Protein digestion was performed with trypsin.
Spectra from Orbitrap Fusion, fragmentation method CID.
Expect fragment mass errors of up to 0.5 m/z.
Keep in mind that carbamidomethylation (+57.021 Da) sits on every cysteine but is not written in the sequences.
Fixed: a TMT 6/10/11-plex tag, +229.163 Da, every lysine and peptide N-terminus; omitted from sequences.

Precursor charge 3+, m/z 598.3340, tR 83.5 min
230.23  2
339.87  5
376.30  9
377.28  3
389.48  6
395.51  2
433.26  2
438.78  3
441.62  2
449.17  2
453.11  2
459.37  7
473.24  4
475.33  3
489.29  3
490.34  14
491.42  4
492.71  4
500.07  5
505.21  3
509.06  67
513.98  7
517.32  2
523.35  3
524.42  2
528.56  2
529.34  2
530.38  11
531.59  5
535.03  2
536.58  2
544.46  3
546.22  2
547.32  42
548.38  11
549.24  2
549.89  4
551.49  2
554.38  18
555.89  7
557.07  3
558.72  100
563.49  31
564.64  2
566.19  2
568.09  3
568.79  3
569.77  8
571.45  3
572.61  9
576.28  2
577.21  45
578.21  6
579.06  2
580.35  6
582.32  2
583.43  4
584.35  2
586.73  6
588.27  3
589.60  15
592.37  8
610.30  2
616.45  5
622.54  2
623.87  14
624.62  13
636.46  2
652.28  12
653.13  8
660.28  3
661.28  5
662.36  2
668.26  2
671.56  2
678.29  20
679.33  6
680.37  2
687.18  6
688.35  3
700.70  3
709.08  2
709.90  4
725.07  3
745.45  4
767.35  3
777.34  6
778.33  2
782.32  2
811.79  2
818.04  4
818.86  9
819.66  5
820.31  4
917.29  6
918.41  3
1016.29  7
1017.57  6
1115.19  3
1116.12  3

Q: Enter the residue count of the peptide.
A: It has 12 residues.

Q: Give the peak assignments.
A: 376.30 y1 | 490.34 y2 | 547.32 y3 | 678.29 y4 | 777.34 y5 | 438.78 y6^2 | 624.62 y9^2 | 509.06 b7^2 | 558.72 b8^2 | 623.87 b9^2 | 652.28 b10^2 | 473.24 y2-NH3 | 530.38 y3-NH3 | 377.28 y1 M+1 | 491.42 y2 M+1 | 548.38 y3 M+1 | 679.33 y4 M+1 | 778.33 y5 M+1

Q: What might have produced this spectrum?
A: TLTDEQVVMGNK
Certainty: high, 99%

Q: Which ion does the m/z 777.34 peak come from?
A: m/z 777.34 is identified as y5, representing the last 5 residues (VMGNK), charge 1+.

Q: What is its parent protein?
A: Vacuolar protein sorting-associated protein 8 homolog (VPS8, Q8N3P4), residues 713 to 724.

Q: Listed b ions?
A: b7, b8, b9 and b10.

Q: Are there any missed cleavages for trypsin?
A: Zero missed sites.